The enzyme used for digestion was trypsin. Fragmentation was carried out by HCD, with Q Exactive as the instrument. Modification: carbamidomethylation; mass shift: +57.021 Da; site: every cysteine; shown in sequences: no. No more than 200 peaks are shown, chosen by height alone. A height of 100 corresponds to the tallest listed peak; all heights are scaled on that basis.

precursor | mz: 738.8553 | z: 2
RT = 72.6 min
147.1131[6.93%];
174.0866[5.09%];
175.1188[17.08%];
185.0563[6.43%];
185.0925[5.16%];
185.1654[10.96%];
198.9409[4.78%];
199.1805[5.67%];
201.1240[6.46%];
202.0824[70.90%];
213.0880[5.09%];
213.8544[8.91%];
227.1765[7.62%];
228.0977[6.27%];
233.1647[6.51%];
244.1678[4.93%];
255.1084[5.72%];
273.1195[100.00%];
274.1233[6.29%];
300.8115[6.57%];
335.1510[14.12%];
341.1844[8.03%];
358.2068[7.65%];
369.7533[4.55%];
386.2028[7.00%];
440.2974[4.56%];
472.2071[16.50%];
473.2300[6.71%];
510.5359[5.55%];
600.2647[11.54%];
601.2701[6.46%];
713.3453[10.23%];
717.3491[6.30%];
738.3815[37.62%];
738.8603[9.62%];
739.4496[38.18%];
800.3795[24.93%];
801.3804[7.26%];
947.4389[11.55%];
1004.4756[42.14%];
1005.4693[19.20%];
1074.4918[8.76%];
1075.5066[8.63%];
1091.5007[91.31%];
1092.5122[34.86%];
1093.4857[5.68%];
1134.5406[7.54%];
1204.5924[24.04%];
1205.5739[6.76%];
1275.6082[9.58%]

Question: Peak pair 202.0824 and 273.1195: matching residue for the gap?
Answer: They sit 71.0371 apart, and that matches alanine (A) (residue mass 71.0371).

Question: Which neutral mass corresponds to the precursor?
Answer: Neutral mass = 2 × (m/z − 1.00728) = 1475.696 Da.

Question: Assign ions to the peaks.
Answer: y1 +R at 175.1188, y2 +C at 335.1510, y3 +H at 472.2071, y4 +Q at 600.2647, y5 +L at 713.3453, y6 +S at 800.3795, y7 +F at 947.4389, y8 +G at 1004.4756, y9 +S at 1091.5007, y10 +L at 1204.5924, y11 +A at 1275.6082, b2 +SN at 202.0824, b3 +A at 273.1195, b4 +L at 386.2028, b5 +S at 473.2300, y9-NH3 at 1074.4918, b2-NH3 at 185.0563, b3-H2O at 255.1084, a2 at 174.0866, a4 at 358.2068, internal-LS at 201.1240, b3 13C at 274.1233, y4 13C at 601.2701, y6 13C at 801.3804, y9 13C at 1092.5122

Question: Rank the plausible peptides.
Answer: SNALSGFSLQHCR
Reliability: very high, 99%

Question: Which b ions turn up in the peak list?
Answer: b2, b3, b4 and b5.

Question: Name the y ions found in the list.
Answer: y1, y2, y3, y4, y5, y6, y7, y8, y9, y10 and y11.